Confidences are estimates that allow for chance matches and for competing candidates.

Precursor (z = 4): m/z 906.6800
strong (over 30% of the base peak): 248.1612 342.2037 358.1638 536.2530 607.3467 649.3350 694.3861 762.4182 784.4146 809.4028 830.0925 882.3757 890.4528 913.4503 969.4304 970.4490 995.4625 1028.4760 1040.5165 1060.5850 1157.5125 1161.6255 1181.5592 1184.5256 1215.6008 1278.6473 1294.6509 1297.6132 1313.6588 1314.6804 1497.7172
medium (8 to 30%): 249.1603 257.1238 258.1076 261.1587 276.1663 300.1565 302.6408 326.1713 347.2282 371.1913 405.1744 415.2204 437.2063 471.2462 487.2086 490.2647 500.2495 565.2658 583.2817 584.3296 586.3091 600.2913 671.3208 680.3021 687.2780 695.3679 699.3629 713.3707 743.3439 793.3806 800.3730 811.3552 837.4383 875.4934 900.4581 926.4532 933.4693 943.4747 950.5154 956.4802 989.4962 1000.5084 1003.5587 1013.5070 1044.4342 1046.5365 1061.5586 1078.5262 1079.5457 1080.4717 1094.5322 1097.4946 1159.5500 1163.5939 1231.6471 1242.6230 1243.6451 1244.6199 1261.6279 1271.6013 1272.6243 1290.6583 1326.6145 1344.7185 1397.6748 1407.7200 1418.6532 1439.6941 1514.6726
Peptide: IIDLEEAEDEIEDIQQEITVLSQC[Carbamidomethyl]DSPYVTK selected as M+1
Certainty: 35%
Other candidates: IIDLEEAEDEIEDIQQ[Deamidated]EITVLSQC[Carbamidomethyl]DSPYVTK (25%); IIDLEEAEDEIEDIQ[Deamidated]QEITVLSQC[Carbamidomethyl]DSPYVTK (25%)
Protein: Serine/threonine-protein kinase 24 (STK24, Q9Y6E0); Precursor neutral mass: 3622.691 Da (M+1 peak)
Fragment assignments for the leading candidate: 248.1612 = y2 | 347.2282 = y3 | 607.3467 = y5 | 694.3861 = y6 | 809.4028 = y7 | 969.4304 = y8 | 1097.4946 = y9 | 1184.5256 = y10 | 1297.6132 = y11 | 1497.7172 = y13 | 342.2037 = b3 | 584.3296 = b5 | 713.3707 = b6 | 784.4146 = b7 | 913.4503 = b8 | 1028.4760 = b9 | 1157.5125 = b10 | 1514.6726 = b13 | 1080.4717 = y9-NH3 | 989.4962 = y17-H2O 2+ | 695.3679 = b6-H2O | 358.1638 = internal-DLE | 371.1913 = internal-QEI | 471.2462 = internal-IDLE

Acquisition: The sample is from Homo sapiens. The sample: strain: OVISE; material: cultured cells; genotype: ARID1A mutant with tet-inducible wild-type ARID1A; treatment: doxycycline (ARID1A induction); dose: 1 µg/ml; time: 96 h; medium: RPMI 1640 with 10% fetal calf serum. Digestion enzyme: trypsin. Fragmentation = HCD.